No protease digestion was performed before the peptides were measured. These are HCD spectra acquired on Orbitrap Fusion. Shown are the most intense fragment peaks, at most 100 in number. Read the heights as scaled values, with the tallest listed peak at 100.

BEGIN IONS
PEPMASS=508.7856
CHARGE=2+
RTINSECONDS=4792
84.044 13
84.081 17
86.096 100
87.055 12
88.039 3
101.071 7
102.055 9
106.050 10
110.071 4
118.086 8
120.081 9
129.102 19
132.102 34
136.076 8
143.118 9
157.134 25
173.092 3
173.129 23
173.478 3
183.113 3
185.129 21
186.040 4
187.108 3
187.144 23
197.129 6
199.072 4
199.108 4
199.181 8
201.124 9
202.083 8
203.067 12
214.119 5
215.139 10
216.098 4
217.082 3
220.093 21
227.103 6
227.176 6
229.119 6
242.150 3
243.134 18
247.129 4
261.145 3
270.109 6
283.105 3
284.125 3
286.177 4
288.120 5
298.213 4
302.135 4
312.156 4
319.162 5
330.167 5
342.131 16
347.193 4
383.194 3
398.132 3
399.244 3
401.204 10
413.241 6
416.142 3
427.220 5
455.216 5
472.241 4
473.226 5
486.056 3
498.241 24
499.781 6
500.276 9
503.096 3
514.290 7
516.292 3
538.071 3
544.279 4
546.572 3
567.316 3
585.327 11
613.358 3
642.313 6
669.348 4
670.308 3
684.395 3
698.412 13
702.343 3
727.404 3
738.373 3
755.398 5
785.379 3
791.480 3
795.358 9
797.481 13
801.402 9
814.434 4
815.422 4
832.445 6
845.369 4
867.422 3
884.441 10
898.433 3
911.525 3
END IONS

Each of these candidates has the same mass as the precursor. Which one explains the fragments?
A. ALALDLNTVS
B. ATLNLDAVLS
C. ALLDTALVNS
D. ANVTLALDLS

C

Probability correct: 0.99
Peak annotations: immonium L/I = 86.10 | immonium N = 87.06 | y_1-H2O+ = 88.04 | y_1+ = 106.05 | a_2+ = 157.13 | b_2+ = 185.13 | y_2-H2O+ = 202.08 | y_2-NH3+ = 203.07 | y_2+ = 220.09 | DTA-H2O internal = 270.11 | TAL internal = 286.18 | DTA internal = 288.12 | b_3+ = 298.21 | y_3-NH3+ = 302.14 | LDT-H2O internal = 312.16 | y_3+ = 319.16 | LDT internal = 330.17 | LDTA internal = 401.20 | b_4+ = 413.24 | parent-H2O++ = 499.78 | parent-NH3++ = 500.28 | b_5+ = 514.29 | b_6-H2O+ = 567.32 | b_6+ = 585.33 | b_7+ = 698.41 | b_8+ = 797.48 | y_8-H2O+ = 814.43 | y_8-NH3+ = 815.42 | y_8+ = 832.45 | b_9+ = 911.53